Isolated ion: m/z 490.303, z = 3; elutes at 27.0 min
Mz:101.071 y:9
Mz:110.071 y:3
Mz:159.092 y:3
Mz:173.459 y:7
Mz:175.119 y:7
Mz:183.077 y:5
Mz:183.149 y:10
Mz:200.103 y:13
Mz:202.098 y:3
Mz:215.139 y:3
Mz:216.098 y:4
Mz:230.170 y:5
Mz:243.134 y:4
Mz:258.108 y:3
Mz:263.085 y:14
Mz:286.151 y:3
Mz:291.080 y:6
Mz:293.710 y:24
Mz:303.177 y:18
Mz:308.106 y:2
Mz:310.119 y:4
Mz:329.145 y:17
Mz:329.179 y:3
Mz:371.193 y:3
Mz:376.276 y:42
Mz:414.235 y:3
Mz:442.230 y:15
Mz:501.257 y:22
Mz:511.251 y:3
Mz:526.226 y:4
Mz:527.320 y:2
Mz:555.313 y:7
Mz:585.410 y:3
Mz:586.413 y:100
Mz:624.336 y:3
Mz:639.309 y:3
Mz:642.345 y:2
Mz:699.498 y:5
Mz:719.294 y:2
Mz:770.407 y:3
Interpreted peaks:
y1 +K(tmt) 376.276
y3 +PI 586.413
y3²⁺ 293.710
y4 +L 699.498
b2 +AQ 200.103
b3 +E 329.145
b4 +I 442.230
b5 +L 555.313
b6 +S 642.345
b7 +Q 770.407
b2-NH3 183.077
b6-H2O 624.336
a4 414.235
a5 527.320
int. EI-CO 215.139
int. SQ 216.098
int. EI 243.134
int. QE 258.108
int. QEI 371.193
immonium Q 101.071
tag ion 230.170
Proposed peptides: {"AQEILSQLPIK(tmt)": "99%"}
Modified residues: a TMT 6/10/11-plex tag on K11
Intensity explained: 69%
Protein match: Glutaredoxin-1 (GLRX, P35754)
Protein positions: 29-39
Species: Homo sapiens
Residues the ladder does not order: A1-Q2, P9-I10

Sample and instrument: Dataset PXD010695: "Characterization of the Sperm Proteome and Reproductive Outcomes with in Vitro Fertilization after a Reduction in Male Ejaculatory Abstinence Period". The sample analysed here came from Homo sapiens. The digesting enzyme was trypsin. The mass spectrometer used was Orbitrap Fusion, with HCD as the fragmentation method.